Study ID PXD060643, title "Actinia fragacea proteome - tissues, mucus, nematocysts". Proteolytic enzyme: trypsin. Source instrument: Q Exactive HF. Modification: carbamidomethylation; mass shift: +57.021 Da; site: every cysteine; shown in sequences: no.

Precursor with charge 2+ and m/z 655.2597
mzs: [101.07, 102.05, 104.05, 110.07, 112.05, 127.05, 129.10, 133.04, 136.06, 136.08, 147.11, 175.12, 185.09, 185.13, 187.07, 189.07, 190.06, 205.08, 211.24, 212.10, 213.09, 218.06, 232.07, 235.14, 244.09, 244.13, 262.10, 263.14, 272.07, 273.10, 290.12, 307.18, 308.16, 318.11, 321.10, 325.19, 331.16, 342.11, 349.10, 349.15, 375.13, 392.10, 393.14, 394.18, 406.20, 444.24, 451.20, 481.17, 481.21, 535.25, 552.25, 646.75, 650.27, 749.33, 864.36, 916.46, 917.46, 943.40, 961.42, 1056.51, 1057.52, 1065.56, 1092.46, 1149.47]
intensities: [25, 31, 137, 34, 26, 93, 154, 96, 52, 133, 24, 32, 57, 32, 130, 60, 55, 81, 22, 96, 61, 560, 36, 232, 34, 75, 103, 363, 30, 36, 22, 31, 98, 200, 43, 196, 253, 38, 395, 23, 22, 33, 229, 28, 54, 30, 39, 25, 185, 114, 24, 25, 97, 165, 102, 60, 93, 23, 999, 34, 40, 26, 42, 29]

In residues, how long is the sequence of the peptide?
It has 12 residues.

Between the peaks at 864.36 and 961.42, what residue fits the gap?
Observed 97.06, residue mass 97.05, matched to proline (P).

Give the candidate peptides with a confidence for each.
1) CGMPDVDESGSR (0.99)

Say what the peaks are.
175.12: y1, 406.20: y4, 535.25: y5, 650.27: y6, 749.33: y7, 864.36: y8, 961.42: y9, 481.21: y9++, 1092.46: y10, 1149.47: y11, 218.06: b2, 349.10: b3, 943.40: y9-H2O, 133.04: a1, 190.06: a2, 321.10: a3, 646.75: prec-NH3++, 185.09: internal-PD-CO, 189.07: internal-GM, 213.09: internal-PD, 102.05: imm(E), 104.05: imm(M)

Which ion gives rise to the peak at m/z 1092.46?
The signal at m/z 1092.46 is annotated y10: the last 10 residues (MPDVDESGSR), charge 1+.

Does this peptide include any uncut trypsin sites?
Count: 0.

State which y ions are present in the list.
y1, y4, y5, y6, y7, y8, y9, y10 and y11.

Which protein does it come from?
Matrilysin-like (LOC116291177, A0A6P8HNB5, Actinia tenebrosa), residues 77 to 88; it is shared, with other genes numbering 1.